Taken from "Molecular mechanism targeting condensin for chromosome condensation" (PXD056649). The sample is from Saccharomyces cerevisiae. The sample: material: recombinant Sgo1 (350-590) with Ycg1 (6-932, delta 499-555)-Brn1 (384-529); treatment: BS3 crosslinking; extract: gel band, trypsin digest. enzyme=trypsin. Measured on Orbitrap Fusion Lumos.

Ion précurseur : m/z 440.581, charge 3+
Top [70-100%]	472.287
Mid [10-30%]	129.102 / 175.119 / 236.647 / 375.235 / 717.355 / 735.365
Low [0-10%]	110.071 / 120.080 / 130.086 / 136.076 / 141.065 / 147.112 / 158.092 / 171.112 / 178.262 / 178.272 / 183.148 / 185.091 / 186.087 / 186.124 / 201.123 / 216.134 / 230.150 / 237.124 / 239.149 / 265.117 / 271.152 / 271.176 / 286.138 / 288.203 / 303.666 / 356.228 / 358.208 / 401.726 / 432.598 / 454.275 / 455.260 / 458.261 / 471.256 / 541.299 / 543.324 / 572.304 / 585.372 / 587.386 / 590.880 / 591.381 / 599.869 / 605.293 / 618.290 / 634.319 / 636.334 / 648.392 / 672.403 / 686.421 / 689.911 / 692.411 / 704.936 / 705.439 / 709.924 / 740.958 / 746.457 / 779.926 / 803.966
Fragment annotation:
y4	472.287
y4(2+)	236.647
b7-H2O	717.355
y1	175.119
y3	375.235
b7	735.365
y5	585.372
imm. Y	136.076
b6	634.319
y1-NH3	158.092
y2	288.203
b5	471.256
y4-NH3	455.260
y4-H2O	454.275
YT internal	265.117
b4	356.228
b3-H2O(2+)	120.080
AV internal	171.112
PS internal	185.091
SL internal	201.123
YT-CO internal	237.124
y2-NH3	271.176
y6	686.421
y3-NH3	358.208
b3-H2O	239.149
b2	186.124
AVD internal	286.138
Best hit: GKAVDYTLPSLR
Confidence: 99%
Alternative assignments: none
Modifications: none
Molecular formula: C59H98N16O18
Calculated mass: 1318.7245 Da
Intensity explained: 68%
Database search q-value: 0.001
Protein match: Shugoshin (SGO1, Q08490)
Location: 373-384
Stretches of unproven order: G1-K2, A3-V4